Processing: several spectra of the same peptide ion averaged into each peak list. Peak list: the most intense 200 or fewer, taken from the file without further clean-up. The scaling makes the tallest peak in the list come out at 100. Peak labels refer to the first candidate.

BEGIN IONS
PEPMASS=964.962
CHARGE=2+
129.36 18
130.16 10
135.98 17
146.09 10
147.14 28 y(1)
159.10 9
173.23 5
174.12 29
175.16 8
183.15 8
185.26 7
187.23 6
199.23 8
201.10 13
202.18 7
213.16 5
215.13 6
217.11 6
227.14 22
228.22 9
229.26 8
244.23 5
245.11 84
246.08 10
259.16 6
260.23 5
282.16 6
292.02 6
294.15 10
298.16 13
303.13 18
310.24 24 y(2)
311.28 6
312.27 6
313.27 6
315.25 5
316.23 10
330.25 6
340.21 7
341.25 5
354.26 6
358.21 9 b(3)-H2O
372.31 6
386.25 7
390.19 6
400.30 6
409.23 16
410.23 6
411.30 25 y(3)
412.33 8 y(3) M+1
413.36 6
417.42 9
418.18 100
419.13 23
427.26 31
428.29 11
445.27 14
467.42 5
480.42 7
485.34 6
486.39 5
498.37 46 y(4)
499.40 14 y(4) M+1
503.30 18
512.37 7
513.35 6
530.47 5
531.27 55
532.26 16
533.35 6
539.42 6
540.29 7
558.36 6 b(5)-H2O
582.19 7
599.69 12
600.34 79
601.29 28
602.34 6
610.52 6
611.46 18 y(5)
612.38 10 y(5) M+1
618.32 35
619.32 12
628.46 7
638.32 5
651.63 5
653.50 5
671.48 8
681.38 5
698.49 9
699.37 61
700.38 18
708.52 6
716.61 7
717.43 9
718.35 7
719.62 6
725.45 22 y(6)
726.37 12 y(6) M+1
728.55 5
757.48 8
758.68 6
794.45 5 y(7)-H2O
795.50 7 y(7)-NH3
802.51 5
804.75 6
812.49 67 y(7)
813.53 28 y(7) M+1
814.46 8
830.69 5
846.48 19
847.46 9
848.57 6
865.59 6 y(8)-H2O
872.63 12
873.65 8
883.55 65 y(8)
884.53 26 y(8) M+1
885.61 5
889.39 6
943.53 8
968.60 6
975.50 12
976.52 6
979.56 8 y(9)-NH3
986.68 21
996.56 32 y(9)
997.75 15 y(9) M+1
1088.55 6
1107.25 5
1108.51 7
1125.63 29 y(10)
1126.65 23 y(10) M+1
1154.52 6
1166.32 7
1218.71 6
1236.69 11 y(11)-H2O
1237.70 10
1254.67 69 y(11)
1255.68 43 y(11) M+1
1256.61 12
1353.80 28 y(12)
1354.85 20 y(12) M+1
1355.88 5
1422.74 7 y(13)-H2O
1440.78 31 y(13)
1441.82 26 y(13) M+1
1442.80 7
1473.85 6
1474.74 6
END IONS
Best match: MEDLSVEELASNLSTYK (0.99)
Calculated monoisotopic mass: 1927.9085 Da | Cleavages seen: 13 of 16

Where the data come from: Organism of origin: Zea mays. The data were collected using HCD fragmentation. Low-resolution MS/MS; allow 0.5 m/z on fragment masses.